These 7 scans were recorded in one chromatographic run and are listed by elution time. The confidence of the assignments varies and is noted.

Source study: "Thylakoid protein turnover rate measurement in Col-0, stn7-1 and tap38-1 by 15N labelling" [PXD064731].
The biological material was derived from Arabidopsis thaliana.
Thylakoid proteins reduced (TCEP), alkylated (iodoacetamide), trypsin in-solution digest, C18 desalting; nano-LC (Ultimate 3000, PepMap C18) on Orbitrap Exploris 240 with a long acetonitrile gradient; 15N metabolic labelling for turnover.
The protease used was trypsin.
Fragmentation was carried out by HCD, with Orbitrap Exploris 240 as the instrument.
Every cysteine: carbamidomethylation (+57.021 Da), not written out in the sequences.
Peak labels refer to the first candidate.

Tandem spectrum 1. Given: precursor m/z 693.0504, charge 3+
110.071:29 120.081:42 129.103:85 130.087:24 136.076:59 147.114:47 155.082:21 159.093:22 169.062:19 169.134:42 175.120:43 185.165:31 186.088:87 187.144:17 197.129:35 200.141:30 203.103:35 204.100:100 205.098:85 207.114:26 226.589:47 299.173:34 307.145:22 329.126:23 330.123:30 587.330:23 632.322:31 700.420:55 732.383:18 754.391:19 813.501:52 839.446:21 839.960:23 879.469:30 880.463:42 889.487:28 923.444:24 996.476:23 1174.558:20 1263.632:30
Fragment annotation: y1-H2O 129.103, y1-NH3 130.087, immonium Y 136.076, y1 147.114, b5 587.330, y12++ 632.322, b6 700.420, b7 813.501, y9 996.476, y12 1263.632
Best candidate: YRPAVILPGLGNNTGDYKK with an M+1 precursor, 90%
Molecular formula: C94H150N26O27
Monoisotopic mass: 2075.1164 Da
Neutral mass: 2076.129 Da (M+1 peak)
Order not fixed by the main ion series: Y1-V5, P8-L10, G11-K18

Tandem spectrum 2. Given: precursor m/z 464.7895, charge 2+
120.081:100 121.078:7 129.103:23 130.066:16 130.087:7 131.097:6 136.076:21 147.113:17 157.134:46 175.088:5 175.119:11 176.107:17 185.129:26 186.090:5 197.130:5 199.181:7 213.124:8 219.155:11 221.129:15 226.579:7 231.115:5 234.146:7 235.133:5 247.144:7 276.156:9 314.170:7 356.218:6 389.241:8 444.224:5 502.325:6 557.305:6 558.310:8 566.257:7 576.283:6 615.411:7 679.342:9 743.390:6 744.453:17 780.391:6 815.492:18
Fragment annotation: y1-H2O 129.103, y1-NH3 130.087, y1 147.113, a2 157.134, b2 185.129, y2 276.156, b3 314.170, internal ELL 356.218, y3 389.241, y4 502.325, y5 615.411, y6 744.453, y7 815.492
Best candidate: IAELLLEK, 99%
Molecular formula: C43H77N9O13
Monoisotopic mass: 927.5641 Da
Neutral mass: 927.564 Da
Order not fixed by the main ion series: none

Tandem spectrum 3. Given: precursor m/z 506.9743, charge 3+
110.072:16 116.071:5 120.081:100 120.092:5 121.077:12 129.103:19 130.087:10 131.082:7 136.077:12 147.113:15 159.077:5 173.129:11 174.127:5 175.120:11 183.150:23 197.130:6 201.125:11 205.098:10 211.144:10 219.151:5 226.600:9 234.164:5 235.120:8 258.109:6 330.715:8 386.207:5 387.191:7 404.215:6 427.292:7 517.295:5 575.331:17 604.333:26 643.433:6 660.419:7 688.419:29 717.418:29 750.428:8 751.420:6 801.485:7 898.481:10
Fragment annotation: immonium H 110.072, y1-H2O 129.103, y1-NH3 130.087, y1 147.113, internal IS-CO 173.129, a2 183.150, internal IS 201.125, b2 211.144, internal PH 235.120, internal QE 258.109, y3-H2O 386.207, y3-NH3 387.191, y3 404.215, internal LIIS 427.292, y4 517.295, b5 575.331, y5 604.333, a6 660.419, b6 688.419, y6 717.418
Best candidate: IPHINLIISIQEK with an M+1 precursor, 99%
Molecular formula: C70H120N18O19
Monoisotopic mass: 1516.8977 Da
Neutral mass: 1517.901 Da (M+1 peak)
Order not fixed by the main ion series: I1-P2, H3-N5, Q11-E12

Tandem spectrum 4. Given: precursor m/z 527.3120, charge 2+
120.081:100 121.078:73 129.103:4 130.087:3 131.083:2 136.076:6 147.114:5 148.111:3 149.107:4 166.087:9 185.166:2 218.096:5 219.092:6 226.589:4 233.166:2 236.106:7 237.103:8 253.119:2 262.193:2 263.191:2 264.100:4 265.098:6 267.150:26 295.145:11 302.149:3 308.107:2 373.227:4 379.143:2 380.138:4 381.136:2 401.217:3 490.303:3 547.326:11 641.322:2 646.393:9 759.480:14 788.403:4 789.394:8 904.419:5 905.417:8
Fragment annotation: immonium F 120.081, y1-H2O 129.103, y1-NH3 130.087, y1 147.114, a2 267.150, b2 295.145, internal GPF 302.149, internal VGPF 401.217, y4 490.303, y5 547.326, y6 646.393, y7 759.480
Best candidate: FFLVGPFVK, 99%
Molecular formula: C56H80N10O10
Monoisotopic mass: 1052.6059 Da
Neutral mass: 1052.609 Da
Order not fixed by the main ion series: P6-V8

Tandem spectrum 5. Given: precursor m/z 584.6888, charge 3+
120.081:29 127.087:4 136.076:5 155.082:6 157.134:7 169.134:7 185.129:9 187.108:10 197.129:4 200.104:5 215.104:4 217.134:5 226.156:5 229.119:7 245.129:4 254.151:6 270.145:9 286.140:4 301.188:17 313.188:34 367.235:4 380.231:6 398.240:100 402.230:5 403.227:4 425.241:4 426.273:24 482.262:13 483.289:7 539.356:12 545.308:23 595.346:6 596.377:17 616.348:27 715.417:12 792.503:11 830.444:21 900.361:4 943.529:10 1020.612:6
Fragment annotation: b5 483.289, b6 596.377
Best candidate: VAAQIIPKAVTTSTPVR, 25%
Neutral mass: 1751.045 Da

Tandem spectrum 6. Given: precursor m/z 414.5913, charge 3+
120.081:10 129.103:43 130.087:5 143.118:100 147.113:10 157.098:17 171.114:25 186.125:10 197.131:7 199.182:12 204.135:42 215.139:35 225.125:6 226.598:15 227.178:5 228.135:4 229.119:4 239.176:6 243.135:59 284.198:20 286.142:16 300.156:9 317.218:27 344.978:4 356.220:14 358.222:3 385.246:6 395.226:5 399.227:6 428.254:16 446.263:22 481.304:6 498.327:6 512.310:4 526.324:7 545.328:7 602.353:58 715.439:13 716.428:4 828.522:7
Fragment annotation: y1-H2O 129.103, y1-NH3 130.087, a2 143.118, y1 147.113, internal GV 157.098, b2 171.114, y2-H2O 186.125, internal IL-CO 199.182, y2 204.135, internal LE-CO 215.139, internal LE-H2O 225.125, internal IL 227.178, internal VE 229.119, internal LE 243.135, b3 284.198, internal GVE 286.142, internal EIG 300.156, y3 317.218, internal ILE 356.220, y7++ 358.222, b4-H2O 395.226, internal IGVE 399.227, y4-H2O 428.254, y4 446.263, a5 498.327, b5 526.324, y5 545.328, y6 602.353, y7 715.439, y8 828.522
Best candidate: GILELIGVEIGK with an M+1 precursor, 99%
Molecular formula: C57H101N13O17
Monoisotopic mass: 1239.7438 Da
Neutral mass: 1240.752 Da (M+1 peak)
Order not fixed by the main ion series: G1-I2

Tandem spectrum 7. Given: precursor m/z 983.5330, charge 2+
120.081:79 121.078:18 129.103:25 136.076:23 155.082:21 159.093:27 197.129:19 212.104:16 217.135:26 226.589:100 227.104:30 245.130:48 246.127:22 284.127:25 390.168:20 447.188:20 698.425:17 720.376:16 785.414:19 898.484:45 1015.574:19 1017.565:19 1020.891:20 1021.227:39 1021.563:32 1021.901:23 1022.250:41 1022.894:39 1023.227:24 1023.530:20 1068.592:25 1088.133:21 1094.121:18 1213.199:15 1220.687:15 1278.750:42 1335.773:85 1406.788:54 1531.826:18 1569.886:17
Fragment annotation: y1-H2O 129.103, immonium Y 136.076, internal GPE 284.127, internal PEY 390.168, internal GPEY 447.188, y8 785.414, b9 898.484, b11 1068.592, y13 1278.750, y14 1335.773, y15 1406.788, y16 1569.886
Best candidate: IGPEYAGPLGILQALAD[Dehydrated]GTK, 25%; alternatively IGPEYAGPLGILQALADGT[Dehydrated]K, 10%
Neutral mass: 1965.051 Da